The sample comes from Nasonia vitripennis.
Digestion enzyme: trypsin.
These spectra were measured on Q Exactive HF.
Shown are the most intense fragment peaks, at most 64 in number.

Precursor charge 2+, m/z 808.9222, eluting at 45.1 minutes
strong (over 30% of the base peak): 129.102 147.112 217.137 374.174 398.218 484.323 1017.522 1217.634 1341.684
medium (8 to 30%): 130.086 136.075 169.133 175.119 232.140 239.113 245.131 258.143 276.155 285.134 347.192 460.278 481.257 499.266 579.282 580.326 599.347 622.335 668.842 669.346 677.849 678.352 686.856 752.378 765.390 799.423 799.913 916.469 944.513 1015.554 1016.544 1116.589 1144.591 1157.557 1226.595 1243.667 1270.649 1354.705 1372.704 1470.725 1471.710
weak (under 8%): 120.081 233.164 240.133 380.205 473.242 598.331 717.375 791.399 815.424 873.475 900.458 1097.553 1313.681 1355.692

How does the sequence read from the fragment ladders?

The precursor's neutral mass is 1615.830 Da, given m/z 808.9222 and charge 2+.

The y series is read from the C-terminus and starts from water plus a proton (19.018):
y1 147.112: +128.094 = K
y2 276.155: +129.043 = E
y3 347.192: +71.037 = A
y4 460.278: +113.086 = L/I
y6 717.375: +257.097 = a gap that fits A + W, or C(+57.02) + P, or E + Q (order open)
y7 873.475: +156.100 = R
y8 944.513: +71.038 = A
y9 1015.554: +71.041 = A
y10 1144.591: +129.037 = E
y11 1243.667: +99.076 = V
y12 1372.704: +129.037 = E
Last y ion to MH+: 244.13 = a gap that fits F + P, or L/I + M (order open)

Starting from a proton (1.007), the b series reads from the N-terminus:
b2 245.131: +244.124 = a gap that fits F + P, or L/I + M (order open)
b3 374.174: +129.043 = E
b4 473.242: +99.068 = V
b 900.458: +427.216 = residues left unassigned
b 1157.557: +257.099 = a gap that fits A + W, or C(+57.02) + P, or E + Q (order open)
b 1270.649: +113.092 = L/I
b 1341.684: +71.035 = A
b 1470.725: +129.041 = E
Final b -> MH+ less water: 128.10 = K

Putting the steps together: [244.124]EVEAAR[257.099]LAEK. This is not a full sequence. I and L are not distinguished.

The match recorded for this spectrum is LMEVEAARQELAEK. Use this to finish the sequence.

LM accounts for the 244.124 gap (calc. 244.125).
QE accounts for the 257.099 gap (calc. 257.101).
Whole peptide: calculated 1615.824 Da, measured 1615.830.

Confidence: confident, 99%
Peak annotations:
m/z 129.102: y1-H2O
m/z 130.086: y1-NH3
m/z 147.112: y1
m/z 217.137: a2
m/z 245.131: b2
m/z 258.143: y2-H2O
m/z 276.155: y2
m/z 347.192: y3
m/z 374.174: b3
m/z 460.278: y4
m/z 473.242: b4
m/z 579.282: b10++
m/z 622.335: y11++
m/z 677.849: y12-H2O++
m/z 678.352: y12-H2O++ isotope
m/z 686.856: y12++
m/z 717.375: y6
m/z 752.378: y13++
m/z 799.913: precursor-H2O++
m/z 873.475: y7
m/z 900.458: b8
m/z 944.513: y8
m/z 1015.554: y9
m/z 1144.591: y10
m/z 1157.557: b10
m/z 1243.667: y11
m/z 1270.649: b11
m/z 1313.681: a12
m/z 1341.684: b12
m/z 1354.705: y12-H2O
m/z 1372.704: y12
m/z 1470.725: b13
Likely also present: IFHTVTTTDDPVIR/2 at m/z 807.93, with y1 175.119, b3 398.218, y4 484.323, b4 499.266, b5 598.331, y5 599.347, y7 815.424, y8 916.469, y9 1017.522, y10 1116.589, y11 1217.634